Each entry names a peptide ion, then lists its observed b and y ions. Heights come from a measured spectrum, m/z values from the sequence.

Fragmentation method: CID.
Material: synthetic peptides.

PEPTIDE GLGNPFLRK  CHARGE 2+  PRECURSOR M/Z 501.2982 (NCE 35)
147.113 10 y1+
171.113 120 b2+
228.134 40 b3+
303.214 70 y2+
330.713 120 y5++
342.177 140 b4+
387.735 110 y6++
416.298 360 y3+
428.245 30 b8++
472.787 80 y8++
563.366 60 y4+
586.298 10 b6+
660.419 999 y5+
699.382 20 b7+
774.462 50 y6+
831.484 200 y7+
855.484 100 b8+

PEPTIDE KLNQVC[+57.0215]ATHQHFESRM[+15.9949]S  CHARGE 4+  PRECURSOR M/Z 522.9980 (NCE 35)
242.186 17 b2+
292.182 34 b5++
356.229 51 b3+
386.668 237 y6++
392.173 68 y9+++
425.856 85 y10+++
439.888 85 b11+++
449.535 68 y11+++
455.198 34 y7++
458.239 34 b8++
484.288 220 b4+
488.910 51 b12+++
496.218 271 y4+
502.879 999 y12+++
531.925 68 b13+++
535.901 68 y13+++
560.935 51 b14+++
578.588 51 y14+++
583.356 169 b5+
587.757 288 y9++
590.798 68 b10++
612.969 34 b15+++
616.602 237 y15+++
625.261 220 y5+
638.280 339 y10++
654.297 491 y16+++
659.328 576 b11++
661.981 68 b16+++
673.799 576 y11++
743.387 34 b6+
753.814 914 y12++
772.329 102 y6+
803.348 135 y13++
814.424 34 b7+
867.378 34 y14++
909.388 34 y7+

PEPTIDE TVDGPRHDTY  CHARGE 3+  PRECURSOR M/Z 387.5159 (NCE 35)
182.081 30 y1+
201.123 100 b2+
283.129 20 y2+
423.199 120 y7++
439.709 20 b8++
480.712 999 y8++
490.233 60 b9++
530.246 60 y9++

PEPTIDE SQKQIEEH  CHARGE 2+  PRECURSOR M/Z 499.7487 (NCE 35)
156.077 289 y1+
216.098 473 b2+
285.119 394 y2+
392.203 210 y6++
414.162 53 y3+
422.214 500 b7++
472.251 368 b4+
527.246 79 y4+
585.336 184 b5+
655.305 473 y5+
714.378 237 b6+
783.400 999 y6+
843.421 421 b7+

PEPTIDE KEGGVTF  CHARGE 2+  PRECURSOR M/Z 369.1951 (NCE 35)
166.086 539 y1+
258.145 20 b2+
267.134 280 y2+
286.656 30 b6++
315.166 10 b3+
471.256 340 b5+
480.245 40 y5+
572.304 999 b6+

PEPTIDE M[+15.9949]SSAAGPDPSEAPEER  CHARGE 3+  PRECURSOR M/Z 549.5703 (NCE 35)
175.119 26 y1+
217.106 53 y3++
235.075 289 b2+
265.632 158 y4++
301.151 53 y5++
304.162 210 y2+
322.107 53 b3+
393.144 132 b4+
433.204 79 y3+
457.714 999 y8++
464.181 289 b5+
515.228 658 y9++
521.202 184 b6+
530.257 868 y4+
563.754 53 y10++
592.265 342 y11++
601.294 289 y5+
627.784 158 y12++
663.302 394 y13++
706.818 394 y14++
730.337 105 y6+
733.282 683 b8+
750.334 105 y15++
817.369 26 y7+
914.421 105 y8+
1117.447 26 b12+

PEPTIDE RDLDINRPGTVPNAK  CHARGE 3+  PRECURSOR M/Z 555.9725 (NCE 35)
218.150 60 y2+
272.135 50 b2+
315.184 20 y6++
332.193 20 y3+
385.219 20 b3+
392.222 40 y8++
429.246 260 y4+
442.241 360 b7++
470.272 20 y9++
500.246 719 b4+
527.294 20 y10++
528.314 100 y5+
569.802 110 b10++
583.836 579 y11++
613.330 60 b5+
619.336 889 b11++
629.362 10 y6+
641.349 20 y12++
667.862 40 b12++
686.383 20 y7+
697.891 120 y13++
724.884 999 b13++
727.373 50 b6+
755.405 70 y14++
760.402 789 b14++
783.436 230 y8+
883.474 20 b7+